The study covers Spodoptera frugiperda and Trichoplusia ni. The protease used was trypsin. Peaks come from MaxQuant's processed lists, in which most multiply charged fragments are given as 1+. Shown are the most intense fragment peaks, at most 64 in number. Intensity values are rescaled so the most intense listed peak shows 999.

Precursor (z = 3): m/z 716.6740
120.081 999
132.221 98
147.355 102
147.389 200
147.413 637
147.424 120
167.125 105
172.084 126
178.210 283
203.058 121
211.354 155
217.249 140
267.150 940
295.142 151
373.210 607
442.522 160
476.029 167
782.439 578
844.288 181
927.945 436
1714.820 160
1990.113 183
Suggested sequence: FFENAM(+15.99)EESHKPSPKPEK
Probability correct: 0.60
Also possible: something unlisted (0.40)
Precursor neutral mass: 2147.000 Da
Ions assigned:
120.081 999 immonium F
132.221 98 unassigned
147.355 102 unassigned
147.389 200 unassigned
147.413 637 unassigned
147.424 120 unassigned
167.125 105 unassigned
172.084 126 unassigned
178.210 283 unassigned
203.058 121 unassigned
211.354 155 unassigned
217.249 140 unassigned
267.150 940 a2
295.142 151 b2
373.210 607 y3
442.522 160 unassigned
476.029 167 unassigned
782.439 578 y7
844.288 181 unassigned
927.945 436 b16-H2O++
1714.820 160 unassigned
1990.113 183 unassigned